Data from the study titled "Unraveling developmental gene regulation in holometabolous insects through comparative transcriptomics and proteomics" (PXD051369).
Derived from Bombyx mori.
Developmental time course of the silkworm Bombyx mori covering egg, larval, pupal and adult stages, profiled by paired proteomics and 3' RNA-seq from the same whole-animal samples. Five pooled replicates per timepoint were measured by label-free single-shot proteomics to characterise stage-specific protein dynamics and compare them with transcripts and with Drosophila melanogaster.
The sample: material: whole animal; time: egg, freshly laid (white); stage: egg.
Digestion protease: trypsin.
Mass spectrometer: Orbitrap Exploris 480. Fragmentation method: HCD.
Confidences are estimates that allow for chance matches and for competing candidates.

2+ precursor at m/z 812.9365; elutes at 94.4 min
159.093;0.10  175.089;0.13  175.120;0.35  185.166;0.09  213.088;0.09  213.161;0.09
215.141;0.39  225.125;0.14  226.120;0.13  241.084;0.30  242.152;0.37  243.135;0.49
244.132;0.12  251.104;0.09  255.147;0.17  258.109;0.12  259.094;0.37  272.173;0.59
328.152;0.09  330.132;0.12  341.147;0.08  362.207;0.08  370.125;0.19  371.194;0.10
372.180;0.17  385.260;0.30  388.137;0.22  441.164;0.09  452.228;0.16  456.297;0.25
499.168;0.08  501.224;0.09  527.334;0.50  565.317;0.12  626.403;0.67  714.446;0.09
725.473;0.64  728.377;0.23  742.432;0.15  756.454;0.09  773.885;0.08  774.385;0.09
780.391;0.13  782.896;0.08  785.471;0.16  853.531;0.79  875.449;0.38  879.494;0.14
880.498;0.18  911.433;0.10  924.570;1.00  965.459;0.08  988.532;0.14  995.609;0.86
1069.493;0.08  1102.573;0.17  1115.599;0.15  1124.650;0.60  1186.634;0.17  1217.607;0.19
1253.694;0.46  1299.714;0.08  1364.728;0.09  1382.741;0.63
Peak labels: 175.120 -> y1+ +R, 272.173 -> y2+ +P, 385.260 -> y3+ +L, 456.297 -> y4+ +A, 527.334 -> y5+ +A, 626.403 -> y6+ +V, 725.473 -> y7+ +V, 853.531 -> y8+ +Q, 924.570 -> y9+ +A, 995.609 -> y10+ +A, 1124.650 -> y11+ +E, 1253.694 -> y12+ +E, 1382.741 -> y13+ +E, 243.135 -> b2+ +IQ[Deamidated], 372.180 -> b3+ +E, 501.224 -> b4+ +E, 255.147 -> y2-NH3+, 1364.728 -> y13-H2O+, 225.125 -> b2-H2O+, 215.141 -> a2+, 241.084 -> int(Q[Deamidated]E-H2O), 242.152 -> int(VAA), 259.094 -> int(Q[Deamidated]E), 330.132 -> int(EEA), 370.125 -> int(Q[Deamidated]EE-H2O), 388.137 -> int(Q[Deamidated]EE)
First choice: IQ[Deamidated]EEEAAQVVAALPR
P(correct): 90%
Lower-ranked matches: IQEEEAAQVVAALPR at M+1 (confidence 5%)
Deamidation and a 13C precursor both add about 1 Da.
Precursor mass error: +7.2 ppm; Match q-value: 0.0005; From protein: Vitellogenin (A0A8R2M827)